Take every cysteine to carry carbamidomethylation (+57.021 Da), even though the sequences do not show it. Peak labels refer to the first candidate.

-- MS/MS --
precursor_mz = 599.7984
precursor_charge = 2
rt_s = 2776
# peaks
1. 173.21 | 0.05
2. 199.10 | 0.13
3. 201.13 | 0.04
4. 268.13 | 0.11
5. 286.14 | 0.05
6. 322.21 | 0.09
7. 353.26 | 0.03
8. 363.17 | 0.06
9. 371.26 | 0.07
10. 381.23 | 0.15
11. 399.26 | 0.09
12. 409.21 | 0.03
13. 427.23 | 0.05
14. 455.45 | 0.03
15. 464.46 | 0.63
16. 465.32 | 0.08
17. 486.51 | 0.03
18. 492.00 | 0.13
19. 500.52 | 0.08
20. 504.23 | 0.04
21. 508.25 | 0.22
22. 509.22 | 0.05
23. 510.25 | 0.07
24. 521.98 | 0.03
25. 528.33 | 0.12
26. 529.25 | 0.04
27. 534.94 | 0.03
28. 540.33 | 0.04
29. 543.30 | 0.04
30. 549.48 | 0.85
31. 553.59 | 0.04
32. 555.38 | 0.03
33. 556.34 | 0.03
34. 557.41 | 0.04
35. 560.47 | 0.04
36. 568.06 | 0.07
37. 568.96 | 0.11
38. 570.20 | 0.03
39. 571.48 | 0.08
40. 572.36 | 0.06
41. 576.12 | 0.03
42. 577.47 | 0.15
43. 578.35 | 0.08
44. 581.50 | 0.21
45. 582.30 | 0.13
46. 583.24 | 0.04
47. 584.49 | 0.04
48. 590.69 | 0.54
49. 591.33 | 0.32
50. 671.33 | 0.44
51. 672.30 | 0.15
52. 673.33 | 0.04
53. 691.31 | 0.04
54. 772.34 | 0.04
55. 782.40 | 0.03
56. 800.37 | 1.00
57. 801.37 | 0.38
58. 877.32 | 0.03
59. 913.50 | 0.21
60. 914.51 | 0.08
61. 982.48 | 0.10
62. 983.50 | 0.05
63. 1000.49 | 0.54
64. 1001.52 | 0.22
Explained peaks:
y(2) +FR: 322.21
y(3) +W: 508.25
y(4) +Y: 671.33
y(5) +E: 800.37
y(6) +I: 913.50
y(7) +S: 1000.49
b(2) +PT: 199.10
b(3) +S: 286.14
b(4) +I: 399.26
b(5) +E: 528.33
b(6) +Y: 691.31
b(7) +W: 877.32
y(5)-H2O: 782.40
y(7)-H2O: 982.48
b(3)-H2O: 268.13
b(4)-H2O: 381.23
b(5)-H2O: 510.25
a(4): 371.26
parent-H2O++: 590.69
y(3) iso1: 509.22
b(5) iso1: 529.25
y(4) iso1: 672.30
y(5) iso1: 801.37
y(6) iso1: 914.51
y(7) iso1: 1001.52
Leading candidate: PTSIEYWFR (99%)
PTMs: none
Elemental formula: C58H79N13O15
Neutral mass: 1197.582 Da
Termini: one end was not made by the enzyme
Residues the ladder does not order: P1-T2, F8-R9

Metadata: The sample: run type: standard; material: synthetic tryptic peptide pool. Instrument: Orbitrap Fusion ETD; fragmentation: CID. Fragment m/z values are accurate only to about 0.5. Origin: chemical peptide synthesis.